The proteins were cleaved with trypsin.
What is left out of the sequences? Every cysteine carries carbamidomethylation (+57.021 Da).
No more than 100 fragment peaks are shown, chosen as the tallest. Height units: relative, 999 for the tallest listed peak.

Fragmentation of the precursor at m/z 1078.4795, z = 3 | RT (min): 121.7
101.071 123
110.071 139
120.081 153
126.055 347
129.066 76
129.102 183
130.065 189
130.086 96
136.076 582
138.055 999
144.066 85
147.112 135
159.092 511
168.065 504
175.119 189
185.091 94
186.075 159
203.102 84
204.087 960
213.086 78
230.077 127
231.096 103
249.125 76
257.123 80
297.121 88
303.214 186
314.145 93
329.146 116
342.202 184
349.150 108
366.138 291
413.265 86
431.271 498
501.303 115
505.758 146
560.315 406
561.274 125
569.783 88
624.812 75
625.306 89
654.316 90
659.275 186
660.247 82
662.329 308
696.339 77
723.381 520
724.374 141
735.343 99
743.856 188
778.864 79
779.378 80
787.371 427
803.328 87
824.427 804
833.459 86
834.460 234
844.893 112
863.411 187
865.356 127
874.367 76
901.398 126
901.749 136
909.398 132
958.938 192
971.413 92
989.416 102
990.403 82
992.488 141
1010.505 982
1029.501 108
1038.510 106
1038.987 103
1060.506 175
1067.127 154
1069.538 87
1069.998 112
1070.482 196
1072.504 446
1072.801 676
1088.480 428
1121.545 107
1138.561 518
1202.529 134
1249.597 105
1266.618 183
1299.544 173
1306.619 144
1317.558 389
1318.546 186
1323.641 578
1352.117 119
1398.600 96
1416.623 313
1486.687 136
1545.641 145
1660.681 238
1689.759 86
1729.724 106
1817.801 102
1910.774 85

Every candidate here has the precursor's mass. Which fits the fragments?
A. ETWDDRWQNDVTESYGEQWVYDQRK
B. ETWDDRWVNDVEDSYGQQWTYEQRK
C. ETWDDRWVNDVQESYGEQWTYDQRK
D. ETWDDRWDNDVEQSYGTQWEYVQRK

Answer: B

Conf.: very strong
Annotated peaks: 101.071 imm(Q), 129.102 y1-H2O, 130.086 y1-NH3, 136.076 imm(Y), 147.112 y1, 159.092 imm(W), 203.102 a2, 213.086 b2-H2O, 230.077 internal ND, 231.096 b2, 257.123 internal QQ, 303.214 y2, 314.145 internal GQQ, 329.146 internal VND, 349.150 internal YGQ, 431.271 y3, 505.758 y7²⁺, 560.315 y4, 561.274 y8-NH3²⁺, 569.783 y8²⁺, 624.812 y9-H2O²⁺, 625.306 y9-NH3²⁺, 659.275 b10²⁺, 662.329 y10²⁺, 723.381 y5, 735.343 y11-NH3²⁺, 743.856 y11²⁺, 778.864 y12-NH3²⁺, 787.371 y12²⁺, 803.328 b6, 824.427 y6, 844.893 y13²⁺, 865.356 b14-H2O²⁺, 874.367 b14²⁺, 909.398 y14²⁺, 958.938 y15²⁺, 971.413 b7-H2O, 989.416 b7, 992.488 y7-H2O, 1010.505 y7, 1070.482 b8-H2O, 1072.801 precursor-NH3³⁺, 1088.480 b8, 1121.545 y8-NH3, 1138.561 y8, 1202.529 b9, 1249.597 y9-NH3, 1266.618 y9, 1299.544 b10-H2O, 1306.619 y10-NH3, 1317.558 b10, 1323.641 y10, 1398.600 b11-H2O, 1416.623 b11, 1486.687 y11, 1545.641 b12, 1660.681 b13, 1729.724 b14-H2O, 1817.801 y14, 1910.774 b15